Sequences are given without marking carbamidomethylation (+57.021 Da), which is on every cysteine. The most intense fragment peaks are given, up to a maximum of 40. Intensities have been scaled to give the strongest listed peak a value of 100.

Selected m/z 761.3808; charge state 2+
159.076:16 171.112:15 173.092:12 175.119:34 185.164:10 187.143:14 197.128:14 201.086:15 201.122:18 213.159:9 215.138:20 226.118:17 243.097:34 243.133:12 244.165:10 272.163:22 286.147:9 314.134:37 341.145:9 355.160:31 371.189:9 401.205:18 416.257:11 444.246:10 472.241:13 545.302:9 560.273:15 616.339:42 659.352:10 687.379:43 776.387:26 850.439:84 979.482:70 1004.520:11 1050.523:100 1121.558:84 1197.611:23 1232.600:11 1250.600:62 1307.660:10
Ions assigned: y1+ at 175.119; y3+ at 416.257; y4+ at 545.302; y5+ at 616.339; y6+ at 687.379; y7+ at 850.439; y8+ at 979.482; y9+ at 1050.523; y10+ at 1121.558; y11+ at 1250.600; b2+ at 159.076; b3+ at 272.163; b4+ at 401.205; b5+ at 472.241; y2-NH3+ at 286.147; y11-H2O+ at 1232.600; a3+ at 244.165; a5+ at 444.246; internal-GI at 171.112; internal-EA-CO at 173.092; internal-EA at 201.086; internal-IE-CO at 215.138; internal-IE at 243.133; internal-ELQ at 371.189
Leading candidate: TGIEAAEYAAELQR (99%)
Elemental formula: C65H104N18O24 | Monoisotopic mass: 1520.7471 Da | Precursor error: -0.0 ppm | Intensity explained: 72% | Cleavages seen: 11 of 13 | Residues whose order the peaks leave open: T1-G2, L12-Q13

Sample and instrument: The sample material stems from Nicotiana benthamiana. Sample details: material: leaf; treatment: biotin labelling; time: 2 h; extract: streptavidin enrichment of biotinylated proteins. Cleaved with trypsin. Data were collected with HCD fragmentation on Q Exactive.